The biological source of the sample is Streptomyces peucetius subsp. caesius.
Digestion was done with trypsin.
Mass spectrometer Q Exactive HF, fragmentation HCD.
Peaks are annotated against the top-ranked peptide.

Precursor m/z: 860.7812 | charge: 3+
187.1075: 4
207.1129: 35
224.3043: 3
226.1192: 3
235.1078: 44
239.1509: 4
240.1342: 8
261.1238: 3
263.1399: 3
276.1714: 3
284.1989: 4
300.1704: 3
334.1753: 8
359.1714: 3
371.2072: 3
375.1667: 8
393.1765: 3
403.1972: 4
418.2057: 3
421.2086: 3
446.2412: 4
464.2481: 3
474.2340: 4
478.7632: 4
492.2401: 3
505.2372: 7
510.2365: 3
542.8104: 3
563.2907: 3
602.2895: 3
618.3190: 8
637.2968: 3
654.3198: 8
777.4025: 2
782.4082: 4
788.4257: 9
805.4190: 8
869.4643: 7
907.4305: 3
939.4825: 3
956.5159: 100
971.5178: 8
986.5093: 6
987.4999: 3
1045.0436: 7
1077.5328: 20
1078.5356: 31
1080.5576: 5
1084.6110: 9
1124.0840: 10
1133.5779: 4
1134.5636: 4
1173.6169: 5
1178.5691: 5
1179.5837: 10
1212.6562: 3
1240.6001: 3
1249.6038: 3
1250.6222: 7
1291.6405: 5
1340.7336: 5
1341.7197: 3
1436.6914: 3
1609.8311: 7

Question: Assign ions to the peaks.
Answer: internal VS 187.1075 | a2 207.1129 | internal PAG 226.1192 | b2 235.1078 | internal YV 263.1399 | internal FK 276.1714 | internal GIL 284.1989 | b3 334.1753 | b4-H2O 403.1972 | y4 418.2057 | b4 421.2086 | a5 464.2481 | b5-H2O 474.2340 | y10^2 478.7632 | b5 492.2401 | y5 505.2372 | y11^2 542.8104 | b11^2 563.2907 | y6 618.3190 | y8 788.4257 | y16^2 805.4190 | y17^2 869.4643 | y10-NH3 939.4825 | y10 956.5159 | y20^2 1045.0436 | y21^2 1080.5576 | y11 1084.6110 | y22^2 1124.0840 | y23^2 1173.6169 | y12 1212.6562 | b12 1240.6001 | y13 1340.7336 | y16 1609.8311

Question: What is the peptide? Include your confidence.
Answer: AYVSAFGFKGPDQQKPAGILSGGER
Confidence in the match: 99%